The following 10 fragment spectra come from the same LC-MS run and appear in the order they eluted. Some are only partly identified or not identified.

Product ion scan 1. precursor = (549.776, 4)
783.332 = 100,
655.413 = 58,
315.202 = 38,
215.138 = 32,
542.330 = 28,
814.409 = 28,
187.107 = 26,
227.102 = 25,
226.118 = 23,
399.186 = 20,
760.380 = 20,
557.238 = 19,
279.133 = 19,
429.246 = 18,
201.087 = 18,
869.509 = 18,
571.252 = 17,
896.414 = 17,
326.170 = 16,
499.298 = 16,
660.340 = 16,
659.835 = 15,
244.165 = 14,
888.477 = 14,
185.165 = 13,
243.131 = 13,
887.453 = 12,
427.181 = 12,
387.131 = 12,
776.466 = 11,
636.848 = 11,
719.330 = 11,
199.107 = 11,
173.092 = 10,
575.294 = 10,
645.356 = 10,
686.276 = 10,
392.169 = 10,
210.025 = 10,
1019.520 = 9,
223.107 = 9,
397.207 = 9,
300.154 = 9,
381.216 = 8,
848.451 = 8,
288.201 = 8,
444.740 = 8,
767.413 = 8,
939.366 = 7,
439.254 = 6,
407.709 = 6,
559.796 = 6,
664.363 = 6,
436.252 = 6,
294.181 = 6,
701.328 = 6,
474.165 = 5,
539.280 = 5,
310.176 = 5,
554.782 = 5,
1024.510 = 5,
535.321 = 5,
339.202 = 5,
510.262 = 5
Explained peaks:
| m/z | ion |
|---|---|
| 310.176 | y2 |
| 397.207 | y3 |
| 199.107 | y3²⁺ |
| 557.238 | y4 |
| 686.276 | y5 |
| 783.332 | y6 |
| 392.169 | y6²⁺ |
| 896.414 | y7 |
| 1024.510 | y8 |
| 243.131 | b2 |
| 887.453 | y15-H2O²⁺ |
| 215.138 | a2 |
| 326.170 | internal-PEV |
| 387.131 | internal-PEC[Carbamidomethyl] |
| 439.254 | internal-PEVL |
| 474.165 | internal-PEC[Carbamidomethyl]S |
Potential peptides:
1) IEC[Carbamidomethyl]SKPEVLNKLPEC[Carbamidomethyl]SYK selected as M+2 [0.60]
2) IEC[Carbamidomethyl]SKPEVLN[Deamidated]KLPEC[Carbamidomethyl]SYK selected as M+1 [0.25]
Deamidation and a 13C precursor both add about 1 Da.

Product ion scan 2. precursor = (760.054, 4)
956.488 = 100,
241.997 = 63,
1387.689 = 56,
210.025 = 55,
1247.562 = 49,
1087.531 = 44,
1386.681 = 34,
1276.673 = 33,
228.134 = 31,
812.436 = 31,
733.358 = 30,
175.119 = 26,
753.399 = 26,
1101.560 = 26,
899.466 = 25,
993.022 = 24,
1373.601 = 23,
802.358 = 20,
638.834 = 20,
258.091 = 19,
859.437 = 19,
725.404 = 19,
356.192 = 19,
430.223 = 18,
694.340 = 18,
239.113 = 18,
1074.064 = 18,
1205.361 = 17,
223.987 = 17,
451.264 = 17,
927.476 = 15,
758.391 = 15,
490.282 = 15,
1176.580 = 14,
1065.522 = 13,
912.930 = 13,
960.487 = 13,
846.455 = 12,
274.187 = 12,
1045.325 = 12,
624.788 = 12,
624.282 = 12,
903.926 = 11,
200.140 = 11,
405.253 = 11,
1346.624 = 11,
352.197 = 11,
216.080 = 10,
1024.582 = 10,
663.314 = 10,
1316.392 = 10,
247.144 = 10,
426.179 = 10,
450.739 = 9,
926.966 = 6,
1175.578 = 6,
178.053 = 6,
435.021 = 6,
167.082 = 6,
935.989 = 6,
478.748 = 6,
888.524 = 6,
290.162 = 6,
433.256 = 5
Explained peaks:
| m/z | ion |
|---|---|
| 175.119 | y1 |
| 274.187 | y2 |
| 725.404 | y6 |
| 812.436 | y7 |
| 899.466 | y8 |
| 956.488 | y9 |
| 478.748 | y9²⁺ |
| 1087.531 | y10 |
| 1247.562 | y11 |
| 624.282 | y11²⁺ |
| 1346.624 | y12 |
| 802.358 | y14²⁺ |
| 228.134 | b2 |
| 247.144 | y4-NH3²⁺ |
| 200.140 | a2 |
| 624.788 | y11²⁺+i |
Potential peptides:
1) VQDNC[Carbamidomethyl]GC[Carbamidomethyl]HWDC[Carbamidomethyl]PC[Carbamidomethyl]VC[Carbamidomethyl]MGSSTNHVVR selected as M+2 [0.85]
Monoisotopic mass: 3034.1819 Da | Order taken from the database: V1-Q2, D3-C11, P12-C13, T20-V23

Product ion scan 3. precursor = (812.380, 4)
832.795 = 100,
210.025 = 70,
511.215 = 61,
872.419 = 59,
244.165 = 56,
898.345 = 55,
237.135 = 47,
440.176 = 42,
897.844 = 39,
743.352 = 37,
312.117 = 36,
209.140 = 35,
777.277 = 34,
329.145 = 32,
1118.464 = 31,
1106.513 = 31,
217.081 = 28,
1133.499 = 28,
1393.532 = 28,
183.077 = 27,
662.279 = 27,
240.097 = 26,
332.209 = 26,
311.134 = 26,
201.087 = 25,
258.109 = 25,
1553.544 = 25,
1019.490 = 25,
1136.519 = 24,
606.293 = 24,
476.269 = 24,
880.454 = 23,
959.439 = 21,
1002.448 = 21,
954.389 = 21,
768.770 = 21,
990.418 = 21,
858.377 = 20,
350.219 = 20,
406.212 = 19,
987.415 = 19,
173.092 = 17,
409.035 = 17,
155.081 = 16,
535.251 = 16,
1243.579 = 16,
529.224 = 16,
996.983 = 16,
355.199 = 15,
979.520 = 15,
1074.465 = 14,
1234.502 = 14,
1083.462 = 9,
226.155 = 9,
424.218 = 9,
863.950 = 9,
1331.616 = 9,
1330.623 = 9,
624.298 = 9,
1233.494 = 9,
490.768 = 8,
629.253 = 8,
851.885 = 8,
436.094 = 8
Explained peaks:
| m/z | ion |
|---|---|
| 244.165 | y2 |
| 662.279 | y5 |
| 872.419 | y7 |
| 1019.490 | y8 |
| 1106.513 | y9 |
| 1243.579 | y10 |
| 1330.623 | y11 |
| 1002.448 | y17²⁺ |
| 237.135 | b2 |
| 350.219 | b3 |
| 880.454 | b8 |
| 979.520 | b9 |
| 226.155 | y2-H2O |
| 355.199 | y3-H2O |
| 332.209 | b3-H2O |
| 209.140 | a2 |
| 1331.616 | y11+i |
Potential peptides:
1) HVLKGESEVTC[Carbamidomethyl]STNGQWSHSFPIC[Carbamidomethyl]EEPK selected as M+3 [0.80]
2) HVLKGESEVTC[Carbamidomethyl]STN[Deamidated]GQWSHSFPIC[Carbamidomethyl]EEPK selected as M+2 [0.05]
Deamidation and a 13C precursor both add about 1 Da.

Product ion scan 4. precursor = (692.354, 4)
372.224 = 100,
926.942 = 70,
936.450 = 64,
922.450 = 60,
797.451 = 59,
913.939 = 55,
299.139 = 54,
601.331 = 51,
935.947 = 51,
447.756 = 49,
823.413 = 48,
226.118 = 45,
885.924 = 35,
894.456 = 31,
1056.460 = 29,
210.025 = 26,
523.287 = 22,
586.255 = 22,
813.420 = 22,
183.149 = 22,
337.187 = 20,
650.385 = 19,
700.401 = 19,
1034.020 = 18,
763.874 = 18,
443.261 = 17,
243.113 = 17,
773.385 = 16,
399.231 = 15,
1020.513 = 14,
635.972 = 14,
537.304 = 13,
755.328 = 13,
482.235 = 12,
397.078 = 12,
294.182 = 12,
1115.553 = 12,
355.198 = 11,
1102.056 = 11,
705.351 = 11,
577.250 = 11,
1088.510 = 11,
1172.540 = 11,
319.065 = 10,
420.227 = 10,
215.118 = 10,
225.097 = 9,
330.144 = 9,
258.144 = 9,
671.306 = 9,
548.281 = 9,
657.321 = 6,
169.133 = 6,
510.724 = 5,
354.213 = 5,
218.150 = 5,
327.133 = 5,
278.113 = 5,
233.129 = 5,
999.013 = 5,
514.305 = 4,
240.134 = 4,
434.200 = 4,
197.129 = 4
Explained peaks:
| m/z | ion |
|---|---|
| 372.224 | y3 |
| 443.261 | y4 |
| 514.305 | y5 |
| 601.331 | y6 |
| 700.401 | y7 |
| 797.451 | y8 |
| 399.231 | y8²⁺ |
| 447.756 | y9²⁺ |
| 813.420 | y22³⁺ |
| 327.133 | b2 |
| 1056.460 | b8 |
| 671.306 | b10²⁺ |
| 935.947 | b15²⁺ |
| 258.144 | y2-NH3 |
| 354.213 | y3-H2O |
| 355.198 | y3-NH3 |
| 926.942 | b15-H2O²⁺ |
| 299.139 | a2 |
| 169.133 | internal-PV-CO |
| 197.129 | internal-PV |
| 226.118 | internal-PQ |
| 240.134 | internal-AAP |
| 278.113 | internal-YN |
| 294.182 | internal-PPV |
| 523.287 | internal-PPVSAA |
| 936.450 | b15²⁺+i |
Potential peptides:
1) YYNVNMRDERPFIATPPVSAAPQK selected as M+2 [0.90]
Monoisotopic mass: 2763.3803 Da | Order taken from the database: N3-D8, E9-R10, P11-T15, P22-K24

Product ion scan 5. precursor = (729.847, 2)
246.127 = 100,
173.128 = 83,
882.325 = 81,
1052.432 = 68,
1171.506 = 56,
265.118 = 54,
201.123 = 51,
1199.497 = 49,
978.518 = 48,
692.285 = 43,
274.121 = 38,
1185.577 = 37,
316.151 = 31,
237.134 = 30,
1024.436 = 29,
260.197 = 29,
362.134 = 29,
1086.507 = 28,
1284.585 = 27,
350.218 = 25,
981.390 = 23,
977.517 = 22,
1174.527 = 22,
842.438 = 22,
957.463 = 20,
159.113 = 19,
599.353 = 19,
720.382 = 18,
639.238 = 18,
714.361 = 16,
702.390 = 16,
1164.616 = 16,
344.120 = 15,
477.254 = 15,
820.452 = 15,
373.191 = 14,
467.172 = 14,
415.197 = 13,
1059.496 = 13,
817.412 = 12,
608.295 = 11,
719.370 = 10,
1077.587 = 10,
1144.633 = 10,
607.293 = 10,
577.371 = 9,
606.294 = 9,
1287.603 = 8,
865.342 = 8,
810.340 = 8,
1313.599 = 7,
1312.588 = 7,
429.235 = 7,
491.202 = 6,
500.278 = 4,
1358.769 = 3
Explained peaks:
| m/z | ion |
|---|---|
| 260.197 | y2 |
| 577.371 | y5 |
| 820.452 | y8 |
| 957.463 | y9 |
| 1086.507 | y10 |
| 1185.577 | y11 |
| 274.121 | b2 |
| 373.191 | b3 |
| 639.238 | b5 |
| 882.325 | b8 |
| 981.390 | b9 |
| 1052.432 | b10 |
| 1199.497 | b11 |
| 1312.588 | b12 |
| 246.127 | a2 |
| 1024.436 | a10 |
| 1171.506 | a11 |
| 1284.585 | a12 |
| 1313.599 | b12+i |
Potential peptides:
1) C[Carbamidomethyl]LVEDAGDVAFIK with a sodium ion in place of a proton (+21.982 Da); the site is not settled [0.90]

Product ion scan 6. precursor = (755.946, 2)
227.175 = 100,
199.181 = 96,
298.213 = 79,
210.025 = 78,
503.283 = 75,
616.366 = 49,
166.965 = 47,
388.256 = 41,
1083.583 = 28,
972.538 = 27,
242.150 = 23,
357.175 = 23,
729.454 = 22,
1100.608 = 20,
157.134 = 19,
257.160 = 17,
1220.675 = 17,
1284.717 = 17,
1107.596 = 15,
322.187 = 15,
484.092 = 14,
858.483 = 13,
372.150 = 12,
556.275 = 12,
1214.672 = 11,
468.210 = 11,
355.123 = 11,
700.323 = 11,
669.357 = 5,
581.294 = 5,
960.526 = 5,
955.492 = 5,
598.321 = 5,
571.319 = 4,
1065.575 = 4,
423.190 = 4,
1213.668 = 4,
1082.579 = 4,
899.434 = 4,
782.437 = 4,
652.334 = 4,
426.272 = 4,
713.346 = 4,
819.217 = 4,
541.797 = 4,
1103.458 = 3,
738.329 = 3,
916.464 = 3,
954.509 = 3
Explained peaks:
| m/z | ion |
|---|---|
| 388.256 | y3 |
| 503.283 | y4 |
| 616.366 | y5 |
| 729.454 | y6 |
| 972.538 | y8 |
| 1213.668 | y10 |
| 1284.717 | y11 |
| 227.175 | b2 |
| 298.213 | b3 |
| 782.437 | b7 |
| 257.160 | y2-H2O |
| 1082.579 | y9-H2O |
| 541.797 | y9-H2O²⁺ |
| 199.181 | a2 |
| 242.150 | internal-IQ |
| 357.175 | internal-NEI |
| 372.150 | internal-QNE |
| 426.272 | internal-IAIQ |
Potential peptides:
1) IIAIQNEILN[Deamidated]LQK [0.99]
Monoisotopic mass: 1509.8766 Da | Order taken from the database: I4-Q5, N6-E7, L11-K13

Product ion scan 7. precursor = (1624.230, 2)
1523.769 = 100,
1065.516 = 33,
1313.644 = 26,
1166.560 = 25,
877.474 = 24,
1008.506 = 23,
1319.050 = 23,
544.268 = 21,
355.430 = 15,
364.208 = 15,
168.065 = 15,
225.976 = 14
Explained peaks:
| m/z | ion |
|---|---|
| 1008.506 | y8 |
| 1065.516 | y9 |
| 1166.560 | y10 |
| 1313.644 | y11 |
| 1523.769 | y13 |
Potential peptides:
1) MVPSIGEGMTDSTEC[Carbamidomethyl]QPLFTGMNIC[Carbamidomethyl]TTLR selected as M+1 [0.55]
2) MVPSIGEGMTDSTEC[Carbamidomethyl]Q[Deamidated]PLFTGMNIC[Carbamidomethyl]TTLR [0.05]
Deamidation and a 13C precursor both add about 1 Da.

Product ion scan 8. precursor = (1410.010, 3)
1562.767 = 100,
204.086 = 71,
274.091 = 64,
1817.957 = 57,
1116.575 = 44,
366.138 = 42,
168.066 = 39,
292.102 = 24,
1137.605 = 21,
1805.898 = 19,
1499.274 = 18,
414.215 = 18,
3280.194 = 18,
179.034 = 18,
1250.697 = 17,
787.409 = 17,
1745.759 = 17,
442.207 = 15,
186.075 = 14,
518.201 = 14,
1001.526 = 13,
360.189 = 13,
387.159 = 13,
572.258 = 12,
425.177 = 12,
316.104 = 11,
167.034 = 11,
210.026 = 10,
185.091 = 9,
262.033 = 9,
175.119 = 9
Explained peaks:
| m/z | ion |
|---|---|
| 175.119 | y1 |
| 1137.605 | y11 |
| 1250.697 | y12 |
| 787.409 | y14²⁺ |
| 1817.957 | y16 |
| 387.159 | b4 |
| 518.201 | b5 |
Potential peptides:
1) ASNNMVSGNDIPDSYGLMEPGMKPFWHLGGVASSFIMLR selected as M+2 [0.55]

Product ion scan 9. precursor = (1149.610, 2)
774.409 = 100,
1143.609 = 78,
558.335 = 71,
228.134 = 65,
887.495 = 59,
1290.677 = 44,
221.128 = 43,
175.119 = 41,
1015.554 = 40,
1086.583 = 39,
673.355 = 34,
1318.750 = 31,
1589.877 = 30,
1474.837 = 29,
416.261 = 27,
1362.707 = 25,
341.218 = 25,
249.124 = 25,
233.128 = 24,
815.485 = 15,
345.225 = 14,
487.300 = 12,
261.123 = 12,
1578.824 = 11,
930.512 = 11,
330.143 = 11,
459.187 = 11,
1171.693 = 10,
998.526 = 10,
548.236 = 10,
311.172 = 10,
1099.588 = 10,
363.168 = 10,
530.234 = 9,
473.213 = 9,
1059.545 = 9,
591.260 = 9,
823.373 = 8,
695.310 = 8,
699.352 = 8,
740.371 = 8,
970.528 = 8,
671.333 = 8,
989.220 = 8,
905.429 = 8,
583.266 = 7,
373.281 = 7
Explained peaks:
| m/z | ion |
|---|---|
| 373.281 | y3 |
| 815.485 | y7 |
| 930.512 | y8 |
| 1171.693 | y10 |
| 1318.750 | y11 |
| 1474.837 | y13 |
| 1589.877 | y14 |
| 249.124 | b2 |
| 823.373 | b8 |
| 591.260 | b6-H2O |
| 221.128 | a2 |
Potential peptides:
1) TFMGATVDGVFLKDLAEELLK selected as M+1 [0.90]
Monoisotopic mass: 2296.2025 Da | Order taken from the database: T1-F2, M3-V7, G9-V10, L12-K13, L15-E18, L19-K21

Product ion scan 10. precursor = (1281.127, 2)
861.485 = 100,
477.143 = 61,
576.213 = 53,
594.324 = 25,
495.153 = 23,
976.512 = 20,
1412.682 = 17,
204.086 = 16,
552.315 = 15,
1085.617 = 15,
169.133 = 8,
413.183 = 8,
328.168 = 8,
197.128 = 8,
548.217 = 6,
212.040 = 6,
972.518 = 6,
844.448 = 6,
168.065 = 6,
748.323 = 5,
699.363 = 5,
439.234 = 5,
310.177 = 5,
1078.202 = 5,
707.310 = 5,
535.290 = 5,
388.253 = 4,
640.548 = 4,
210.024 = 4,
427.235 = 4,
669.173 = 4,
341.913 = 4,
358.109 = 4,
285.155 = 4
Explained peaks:
| m/z | ion |
|---|---|
| 310.177 | y2 |
| 594.324 | y5 |
| 861.485 | y8 |
| 976.512 | y9 |
| 844.448 | y8-NH3 |
| 285.155 | internal-IGN |
| 552.315 | internal-PGIGNI |
Potential peptides:
1) C[Carbamidomethyl]SYTVIGNSLDNFIDPGIGNIYK selected as M+1 [0.60]

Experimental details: The biological material was derived from Salmo salar. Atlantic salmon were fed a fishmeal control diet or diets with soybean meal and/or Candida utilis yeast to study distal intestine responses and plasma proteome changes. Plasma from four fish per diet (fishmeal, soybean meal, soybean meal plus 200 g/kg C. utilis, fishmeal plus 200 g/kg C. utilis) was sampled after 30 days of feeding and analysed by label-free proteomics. Recorded for this sample: material: blood plasma. Digestion was done with trypsin. Note that the instrument was Q Exactive.